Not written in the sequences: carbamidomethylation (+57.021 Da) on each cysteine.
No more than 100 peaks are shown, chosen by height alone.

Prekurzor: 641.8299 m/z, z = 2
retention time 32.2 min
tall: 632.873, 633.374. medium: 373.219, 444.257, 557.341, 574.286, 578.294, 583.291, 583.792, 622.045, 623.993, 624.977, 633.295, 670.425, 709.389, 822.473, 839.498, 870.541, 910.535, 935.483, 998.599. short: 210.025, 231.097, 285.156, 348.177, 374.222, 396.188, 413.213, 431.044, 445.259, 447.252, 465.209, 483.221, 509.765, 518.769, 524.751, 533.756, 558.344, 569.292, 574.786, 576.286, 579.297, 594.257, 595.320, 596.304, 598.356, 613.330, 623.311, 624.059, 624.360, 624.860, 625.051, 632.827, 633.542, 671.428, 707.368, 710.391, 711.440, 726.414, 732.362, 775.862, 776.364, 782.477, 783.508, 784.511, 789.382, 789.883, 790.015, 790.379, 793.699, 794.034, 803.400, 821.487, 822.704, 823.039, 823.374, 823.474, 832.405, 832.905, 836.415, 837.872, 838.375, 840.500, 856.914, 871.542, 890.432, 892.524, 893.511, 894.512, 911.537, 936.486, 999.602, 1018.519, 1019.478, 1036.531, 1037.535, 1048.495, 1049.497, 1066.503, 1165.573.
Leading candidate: IEHIDVEVTEV (90%)
PTMs: none; Theoretical neutral mass: 1281.6452 Da; Intensity explained: 15%; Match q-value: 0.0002; Neutral mass: 1281.645 Da; Order not fixed by the main ion series: I1-V6
Matched peaks: b10^2+ 583.291, b8 935.483, b10-H2O^2+ 574.286, b10^2+ 13C 583.792, b9 1036.531, b10-H2O^2+ 13C 574.786, precursor-H2O^2+ 632.827, b8 13C 936.486, b6 707.368, b7 836.415, y3 348.177, y5 576.286, b9 13C 1037.535, b9^2+ 518.769, b9-H2O 1018.519, b10 1165.573, b9-H2O^2+ 509.765

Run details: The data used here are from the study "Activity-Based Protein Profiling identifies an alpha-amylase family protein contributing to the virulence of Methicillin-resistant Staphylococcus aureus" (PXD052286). The sample was prepared from Staphylococcus aureus. Recorded for this sample: strain: USA300 JE2; material: cells; medium: tryptic soy agar with 100 mM MgCl2; time: 24 h growth; extract: streptavidin enrichment of probe-labelled proteins. Digestion was done with trypsin. Peptides were fragmented with CID and the spectra were recorded on LTQ Orbitrap.